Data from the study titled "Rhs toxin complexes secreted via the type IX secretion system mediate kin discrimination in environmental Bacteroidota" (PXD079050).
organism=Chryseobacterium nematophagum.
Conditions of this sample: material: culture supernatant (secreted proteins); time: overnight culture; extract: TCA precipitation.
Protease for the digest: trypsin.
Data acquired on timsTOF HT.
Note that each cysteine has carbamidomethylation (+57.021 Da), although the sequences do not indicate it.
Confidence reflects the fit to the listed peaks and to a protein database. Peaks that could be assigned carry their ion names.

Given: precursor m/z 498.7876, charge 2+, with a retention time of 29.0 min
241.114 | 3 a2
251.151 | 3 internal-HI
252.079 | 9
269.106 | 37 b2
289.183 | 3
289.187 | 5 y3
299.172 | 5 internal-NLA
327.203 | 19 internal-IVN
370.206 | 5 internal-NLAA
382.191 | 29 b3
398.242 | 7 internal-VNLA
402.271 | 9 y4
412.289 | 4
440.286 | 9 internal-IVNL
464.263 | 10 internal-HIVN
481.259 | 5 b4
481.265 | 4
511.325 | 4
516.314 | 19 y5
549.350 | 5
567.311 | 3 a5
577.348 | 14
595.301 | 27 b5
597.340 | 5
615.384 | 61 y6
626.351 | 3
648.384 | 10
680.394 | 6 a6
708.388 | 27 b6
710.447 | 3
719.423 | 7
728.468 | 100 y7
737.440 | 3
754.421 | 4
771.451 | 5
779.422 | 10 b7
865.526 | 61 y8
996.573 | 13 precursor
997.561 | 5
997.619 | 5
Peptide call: MHIVNLAAK
How sure: 99%
Molecular formula: C44H77N13O11S; Theoretical neutral mass: 995.5586 Da; Intensity explained: 84%; Bond coverage: 7 of 8; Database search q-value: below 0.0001; Source protein: Peptidase T (pepT, A0A3M7LH45); Order not shown by the fragments: A8-K9